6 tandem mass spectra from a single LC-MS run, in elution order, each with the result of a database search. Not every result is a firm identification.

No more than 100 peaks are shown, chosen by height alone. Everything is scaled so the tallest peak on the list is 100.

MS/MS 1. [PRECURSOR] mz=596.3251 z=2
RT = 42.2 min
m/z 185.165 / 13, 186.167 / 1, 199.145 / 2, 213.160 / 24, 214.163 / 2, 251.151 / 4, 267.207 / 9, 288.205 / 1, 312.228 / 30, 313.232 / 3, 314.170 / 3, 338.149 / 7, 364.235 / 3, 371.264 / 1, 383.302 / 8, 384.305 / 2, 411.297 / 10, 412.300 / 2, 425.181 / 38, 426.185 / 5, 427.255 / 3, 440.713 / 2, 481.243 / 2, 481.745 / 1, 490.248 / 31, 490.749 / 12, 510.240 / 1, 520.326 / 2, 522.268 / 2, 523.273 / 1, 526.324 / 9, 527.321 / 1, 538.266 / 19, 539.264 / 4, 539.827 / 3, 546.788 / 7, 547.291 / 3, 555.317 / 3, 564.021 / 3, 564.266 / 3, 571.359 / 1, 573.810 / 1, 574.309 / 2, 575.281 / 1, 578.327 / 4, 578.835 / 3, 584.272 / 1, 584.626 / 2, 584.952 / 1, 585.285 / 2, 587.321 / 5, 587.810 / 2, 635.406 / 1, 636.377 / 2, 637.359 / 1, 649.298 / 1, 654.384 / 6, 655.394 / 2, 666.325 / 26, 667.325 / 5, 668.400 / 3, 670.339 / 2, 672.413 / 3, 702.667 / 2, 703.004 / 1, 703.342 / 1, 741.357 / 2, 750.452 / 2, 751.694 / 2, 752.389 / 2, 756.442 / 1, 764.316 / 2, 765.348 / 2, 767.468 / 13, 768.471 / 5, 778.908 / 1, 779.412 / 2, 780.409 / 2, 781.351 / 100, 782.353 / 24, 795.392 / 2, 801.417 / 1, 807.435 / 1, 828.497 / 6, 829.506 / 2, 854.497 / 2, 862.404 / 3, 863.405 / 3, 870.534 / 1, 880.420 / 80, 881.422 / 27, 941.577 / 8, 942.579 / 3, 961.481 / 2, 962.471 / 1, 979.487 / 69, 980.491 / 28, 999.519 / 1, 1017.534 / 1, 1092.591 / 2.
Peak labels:
a2	185.17
a2 isotope	186.17
int(VV)	199.15
b2	213.16
b2 isotope	214.16
b3	312.23
b3 isotope	313.23
int(VVD)	314.17
y2	338.15
a4	383.30
a4 isotope	384.31
b4	411.30
b4 isotope	412.30
y3	425.18
y3 isotope	426.19
int(LVVD)	427.26
y7++	440.71
y8-H2O++	481.24
y8-H2O++ isotope	481.75
y8++	490.25
y8++ isotope	490.75
b5	526.32
y4	538.27
y9++	546.79
y9++ isotope	547.29
parent-H2O++	587.32
parent-NH3++	587.81
b6-H2O	636.38
b6-NH3	637.36
y5-NH3	649.30
b6	654.38
b6 isotope	655.39
y5	666.33
y5 isotope	667.33
b7	767.47
b7 isotope	768.47
y6	781.35
y6 isotope	782.35
b8	854.50
y7-H2O	862.40
y7-H2O isotope	863.41
y7	880.42
y7 isotope	881.42
y8-H2O	961.48
y8	979.49
y8 isotope	980.49
b9-H2O	999.52
b9	1017.53
Top candidate: VLVVDQLSM[Dioxidation]R - 90%
Elemental formula: C50H90N14O17S
Calculated mass: 1190.6329 Da
Precursor mass error: +2.3 ppm
Measured neutral mass: 1190.636 Da
Order not fixed by the main ion series: none

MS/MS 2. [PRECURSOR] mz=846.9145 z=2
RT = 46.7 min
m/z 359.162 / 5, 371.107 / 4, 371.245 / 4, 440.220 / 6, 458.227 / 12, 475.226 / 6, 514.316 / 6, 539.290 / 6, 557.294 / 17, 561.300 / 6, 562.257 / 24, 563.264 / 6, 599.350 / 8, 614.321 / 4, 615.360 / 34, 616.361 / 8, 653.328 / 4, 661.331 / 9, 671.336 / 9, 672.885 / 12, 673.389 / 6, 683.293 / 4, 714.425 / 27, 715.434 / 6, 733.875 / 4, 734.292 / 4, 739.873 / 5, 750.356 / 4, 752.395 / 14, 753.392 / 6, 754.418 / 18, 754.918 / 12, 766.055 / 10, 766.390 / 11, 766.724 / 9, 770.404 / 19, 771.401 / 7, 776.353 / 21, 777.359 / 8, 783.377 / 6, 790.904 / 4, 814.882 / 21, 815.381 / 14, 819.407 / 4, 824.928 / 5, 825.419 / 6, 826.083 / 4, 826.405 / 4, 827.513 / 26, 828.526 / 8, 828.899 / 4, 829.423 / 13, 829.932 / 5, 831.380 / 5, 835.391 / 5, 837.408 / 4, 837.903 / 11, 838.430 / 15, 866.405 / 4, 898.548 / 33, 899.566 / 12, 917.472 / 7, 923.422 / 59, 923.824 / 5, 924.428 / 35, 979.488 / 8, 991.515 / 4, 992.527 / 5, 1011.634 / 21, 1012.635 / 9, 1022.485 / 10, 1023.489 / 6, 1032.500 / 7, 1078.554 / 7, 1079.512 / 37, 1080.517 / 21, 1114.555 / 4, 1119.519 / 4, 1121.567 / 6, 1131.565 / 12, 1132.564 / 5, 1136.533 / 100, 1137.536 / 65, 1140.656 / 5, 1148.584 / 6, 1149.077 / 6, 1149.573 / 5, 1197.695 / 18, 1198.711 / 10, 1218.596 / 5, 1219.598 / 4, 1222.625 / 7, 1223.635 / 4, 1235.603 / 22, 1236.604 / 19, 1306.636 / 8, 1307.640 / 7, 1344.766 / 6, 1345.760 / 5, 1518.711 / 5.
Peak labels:
b5-H2O	440.22
b5	458.23
y4	475.23
b6	557.29
y5	562.26
y5 isotope	563.26
b7	614.32
b8-H2O	653.33
y6	661.33
b8	671.34
y15++	739.87
b9-H2O	752.40
b9-H2O isotope	753.39
b9	770.40
b9 isotope	771.40
y7	776.35
y7 isotope	777.36
parent-H2O++	837.90
b10	917.47
y8	923.42
y8 isotope	924.43
y9	1022.49
y9 isotope	1023.49
b11	1032.50
y10	1079.51
y10 isotope	1080.52
y11-NH3	1119.52
b12	1131.57
b12 isotope	1132.56
y11	1136.53
y11 isotope	1137.54
b13	1218.60
b13 isotope	1219.60
y12	1235.60
y12 isotope	1236.60
y13	1306.64
y13 isotope	1307.64
b16	1518.71
Top candidate: VDTAAVGGVFDVSNADR - 99%
Elemental formula: C71H113N21O27
Calculated mass: 1691.8115 Da
Precursor mass error: +1.8 ppm
Measured neutral mass: 1691.814 Da
Termini: one end was not made by the enzyme
Order not fixed by the main ion series: V1-D2, T3-A4, N14-D16

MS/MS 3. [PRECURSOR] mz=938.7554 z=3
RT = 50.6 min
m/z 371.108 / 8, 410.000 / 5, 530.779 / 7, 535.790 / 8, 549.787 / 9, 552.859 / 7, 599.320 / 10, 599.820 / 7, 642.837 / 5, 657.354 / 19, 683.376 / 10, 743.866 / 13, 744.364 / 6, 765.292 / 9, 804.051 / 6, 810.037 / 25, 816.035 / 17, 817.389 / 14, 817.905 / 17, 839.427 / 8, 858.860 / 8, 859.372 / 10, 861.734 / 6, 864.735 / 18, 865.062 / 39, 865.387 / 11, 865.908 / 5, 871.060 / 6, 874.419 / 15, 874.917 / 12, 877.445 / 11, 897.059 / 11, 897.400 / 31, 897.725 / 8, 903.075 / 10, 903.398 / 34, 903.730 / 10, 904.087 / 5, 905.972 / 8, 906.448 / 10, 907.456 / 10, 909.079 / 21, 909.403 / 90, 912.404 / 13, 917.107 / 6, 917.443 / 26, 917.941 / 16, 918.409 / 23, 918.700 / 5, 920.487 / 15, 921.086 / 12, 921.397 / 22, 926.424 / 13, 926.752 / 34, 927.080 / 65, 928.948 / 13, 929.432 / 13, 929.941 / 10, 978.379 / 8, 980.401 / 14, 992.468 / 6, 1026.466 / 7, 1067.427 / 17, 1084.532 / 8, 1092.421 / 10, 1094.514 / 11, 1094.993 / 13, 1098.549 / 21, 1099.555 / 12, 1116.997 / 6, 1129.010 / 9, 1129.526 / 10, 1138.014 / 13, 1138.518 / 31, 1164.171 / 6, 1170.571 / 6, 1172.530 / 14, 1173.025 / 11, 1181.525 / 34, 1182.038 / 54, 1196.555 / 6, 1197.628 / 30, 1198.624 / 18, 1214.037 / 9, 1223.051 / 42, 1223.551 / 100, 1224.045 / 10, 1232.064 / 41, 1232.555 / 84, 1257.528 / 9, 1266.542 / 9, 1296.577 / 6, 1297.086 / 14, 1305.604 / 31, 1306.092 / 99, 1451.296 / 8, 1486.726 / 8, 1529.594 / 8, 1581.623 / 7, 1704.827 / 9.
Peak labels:
b10++	549.79
b11++	599.32
b11++ isotope	599.82
b12++	642.84
b14++	743.87
b14++ isotope	744.36
b15++	817.39
y16++	858.86
b16-NH3++	865.91
b16++	874.42
b16++ isotope	874.92
b17-NH3++	909.40
y9	980.40
y10	1067.43
b20++	1094.51
b10	1098.55
b10 isotope	1099.56
b21-H2O++	1129.01
b21-NH3++	1129.53
b21++	1138.01
b21++ isotope	1138.52
b22-H2O++	1172.53
b22-H2O++ isotope	1173.03
b22++	1181.53
b11	1197.63
b11 isotope	1198.62
b23-H2O++	1223.05
b23-NH3++	1223.55
b23-NH3++ isotope	1224.05
b23++	1232.06
b23++ isotope	1232.56
y23-NH3++	1257.53
b24-H2O++	1296.58
b24-NH3++	1297.09
b24++	1305.60
b14	1486.73
Top candidate: GILGYTEHQVVSSDFNSDTHSSTFDA - 90%
Elemental formula: C121H176N32O46
Calculated mass: 2813.2416 Da
Precursor mass error: +1.0 ppm
Measured neutral mass: 2813.244 Da
Termini: one end was not made by the enzyme
Order not fixed by the main ion series: G1-V10, S13-D14, D18-H20, D25-A26

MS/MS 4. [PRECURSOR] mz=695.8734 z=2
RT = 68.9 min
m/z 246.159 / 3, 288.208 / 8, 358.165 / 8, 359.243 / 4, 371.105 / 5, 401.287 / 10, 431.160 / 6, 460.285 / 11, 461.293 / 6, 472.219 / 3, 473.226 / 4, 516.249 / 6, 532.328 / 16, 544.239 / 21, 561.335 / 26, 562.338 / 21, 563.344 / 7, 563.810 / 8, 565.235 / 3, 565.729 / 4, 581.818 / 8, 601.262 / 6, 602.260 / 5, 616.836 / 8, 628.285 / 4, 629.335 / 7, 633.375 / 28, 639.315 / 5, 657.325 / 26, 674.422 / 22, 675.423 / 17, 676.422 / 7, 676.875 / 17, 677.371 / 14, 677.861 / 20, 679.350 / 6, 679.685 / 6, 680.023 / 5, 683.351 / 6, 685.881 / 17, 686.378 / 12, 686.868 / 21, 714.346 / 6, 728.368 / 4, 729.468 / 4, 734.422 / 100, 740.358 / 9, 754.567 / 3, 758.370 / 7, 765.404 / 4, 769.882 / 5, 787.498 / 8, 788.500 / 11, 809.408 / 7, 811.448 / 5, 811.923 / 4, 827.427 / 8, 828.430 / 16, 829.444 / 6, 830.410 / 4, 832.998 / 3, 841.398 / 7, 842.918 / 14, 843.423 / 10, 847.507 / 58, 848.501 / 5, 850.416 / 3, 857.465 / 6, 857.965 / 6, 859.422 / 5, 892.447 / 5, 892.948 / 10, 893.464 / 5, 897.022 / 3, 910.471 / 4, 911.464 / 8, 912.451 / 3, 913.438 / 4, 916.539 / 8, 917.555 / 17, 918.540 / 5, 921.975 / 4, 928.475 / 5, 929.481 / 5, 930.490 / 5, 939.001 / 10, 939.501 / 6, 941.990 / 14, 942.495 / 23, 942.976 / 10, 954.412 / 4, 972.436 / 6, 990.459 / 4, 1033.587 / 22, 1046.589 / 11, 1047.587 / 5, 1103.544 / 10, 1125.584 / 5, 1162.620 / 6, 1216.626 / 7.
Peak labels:
b3	358.17
y3	401.29
a4	516.25
y4	532.33
b4	544.24
y9++	581.82
y5	633.38
b5-H2O	639.32
b5	657.33
parent-H2O++	686.87
y6	734.42
b6-H2O	740.36
b6	758.37
y7	847.51
b7	859.42
b8	990.46
y8	1033.59
b9	1103.54
y9	1162.62
b10	1216.63
Top candidate: LDQ[Deamidated]WLTTMLLR - 99%
Elemental formula: C63H103N15O18S
Calculated mass: 1389.7326 Da
Precursor mass error: -0.3 ppm
Measured neutral mass: 1389.732 Da
Order not fixed by the main ion series: L1-D2

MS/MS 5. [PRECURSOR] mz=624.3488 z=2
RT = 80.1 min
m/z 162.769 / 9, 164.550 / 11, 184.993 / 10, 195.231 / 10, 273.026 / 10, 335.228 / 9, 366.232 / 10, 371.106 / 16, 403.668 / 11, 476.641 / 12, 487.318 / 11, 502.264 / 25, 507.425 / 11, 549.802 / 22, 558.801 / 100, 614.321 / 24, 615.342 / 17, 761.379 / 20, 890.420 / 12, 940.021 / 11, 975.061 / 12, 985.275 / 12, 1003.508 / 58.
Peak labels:
y4	487.32
b6	614.32
parent-H2O++	615.34
b7	761.38
b8	890.42
b9	1003.51
Top candidate: VDQGTLFELIL - 80%
Measured neutral mass: 1246.683 Da

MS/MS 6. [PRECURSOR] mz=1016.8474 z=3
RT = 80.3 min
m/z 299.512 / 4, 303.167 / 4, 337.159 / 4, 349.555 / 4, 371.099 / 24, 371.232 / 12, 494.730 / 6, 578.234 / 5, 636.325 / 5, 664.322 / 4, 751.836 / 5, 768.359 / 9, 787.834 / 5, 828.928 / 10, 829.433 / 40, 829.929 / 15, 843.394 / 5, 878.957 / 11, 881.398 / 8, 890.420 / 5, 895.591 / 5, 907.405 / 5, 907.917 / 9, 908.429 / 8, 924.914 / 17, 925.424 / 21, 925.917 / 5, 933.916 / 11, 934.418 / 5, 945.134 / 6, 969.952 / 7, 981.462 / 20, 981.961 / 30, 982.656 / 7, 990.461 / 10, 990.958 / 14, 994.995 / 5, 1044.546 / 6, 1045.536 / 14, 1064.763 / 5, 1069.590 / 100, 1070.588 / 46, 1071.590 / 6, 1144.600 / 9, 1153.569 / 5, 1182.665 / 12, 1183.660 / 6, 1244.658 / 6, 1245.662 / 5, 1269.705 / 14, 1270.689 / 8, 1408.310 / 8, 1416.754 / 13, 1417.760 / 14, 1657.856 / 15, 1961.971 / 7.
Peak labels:
b14-NH3++	751.84
b16-H2O++	881.40
b16++	890.42
b17-H2O++	924.91
b17-NH3++	925.42
b17++	933.92
b17++ isotope	934.42
b18-H2O++	981.46
b18-NH3++	981.96
b18++	990.46
b18++ isotope	990.96
y9	1069.59
y9 isotope	1070.59
y9 2nd isotope	1071.59
y10	1182.67
y10 isotope	1183.66
y11	1269.71
y12	1416.75
y12 isotope	1417.76
Top candidate: VN[Deamidated]GELRQEGETSSMIFSIPYIISYVSK - 45%; VNGELRQ[Deamidated]EGETSSMIFSIPYIISYVSK - 5%
The doubt is over which residue is modified.
Measured neutral mass: 3047.520 Da

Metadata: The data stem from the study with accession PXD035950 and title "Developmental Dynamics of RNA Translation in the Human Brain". The analysed material came from Homo sapiens. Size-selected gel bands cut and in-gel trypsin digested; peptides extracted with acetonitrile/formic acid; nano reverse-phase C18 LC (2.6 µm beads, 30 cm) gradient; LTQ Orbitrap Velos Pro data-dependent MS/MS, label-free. Proteolysis was carried out with trypsin. Precursors were fragmented using CID; instrument: LTQ Orbitrap Velos.